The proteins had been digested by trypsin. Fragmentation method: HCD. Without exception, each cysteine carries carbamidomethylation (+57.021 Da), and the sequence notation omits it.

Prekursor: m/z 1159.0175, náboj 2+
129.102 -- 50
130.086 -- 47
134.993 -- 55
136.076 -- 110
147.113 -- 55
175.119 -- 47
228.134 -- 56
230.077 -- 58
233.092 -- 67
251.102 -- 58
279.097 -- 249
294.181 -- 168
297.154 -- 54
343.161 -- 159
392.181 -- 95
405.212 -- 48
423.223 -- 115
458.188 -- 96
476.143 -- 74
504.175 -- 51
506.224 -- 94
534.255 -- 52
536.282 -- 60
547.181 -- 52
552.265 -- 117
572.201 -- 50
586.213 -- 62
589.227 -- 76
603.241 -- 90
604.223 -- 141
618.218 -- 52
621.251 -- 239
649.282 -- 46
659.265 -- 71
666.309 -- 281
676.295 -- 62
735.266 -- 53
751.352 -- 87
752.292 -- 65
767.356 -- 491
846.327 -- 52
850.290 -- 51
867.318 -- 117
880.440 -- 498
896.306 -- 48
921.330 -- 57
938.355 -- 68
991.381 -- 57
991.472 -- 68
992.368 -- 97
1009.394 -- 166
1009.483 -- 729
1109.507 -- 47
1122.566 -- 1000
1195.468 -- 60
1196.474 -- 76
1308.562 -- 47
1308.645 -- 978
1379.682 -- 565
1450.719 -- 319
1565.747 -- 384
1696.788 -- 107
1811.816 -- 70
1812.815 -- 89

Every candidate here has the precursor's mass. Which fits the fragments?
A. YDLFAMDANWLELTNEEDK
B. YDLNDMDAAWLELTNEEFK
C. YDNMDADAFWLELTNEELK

Answer B: YDLNDMDAAWLELTNEEFK. A count of matched b and y ions gives 3 for A, 25 for B and 3 for C.

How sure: 0.99
Identified fragments: 129.102: y1-H2O, 130.086: y1-NH3, 136.076: imm(Y), 147.113: y1, 228.134: int LN, 230.077: int ND, 251.102: a2, 279.097: b2, 294.181: y2, 343.161: int DLN, 392.181: b3, 405.212: y3-H2O, 423.223: y3, 458.188: int DLND, 476.143: int NDMD, 506.224: b4, 534.255: y4-H2O, 552.265: y4, 603.241: b5-H2O, 604.223: b5-NH3, 621.251: b5, 649.282: y5-NH3, 666.309: y5, 735.266: b6-NH3, 752.292: b6, 767.356: y6, 850.290: b7-NH3, 867.318: b7, 880.440: y7, 921.330: b8-NH3, 938.355: b8, 991.381: b9-H2O, 991.472: y8-H2O, 992.368: b9-NH3, 1009.394: b9, 1009.483: y8, 1122.566: y9, 1195.468: b10, 1196.474: b10 M+1, 1308.562: b11, 1308.645: y10, 1379.682: y11, 1450.719: y12, 1565.747: y13, 1696.788: y14, 1811.816: y15, 1812.815: y15 M+1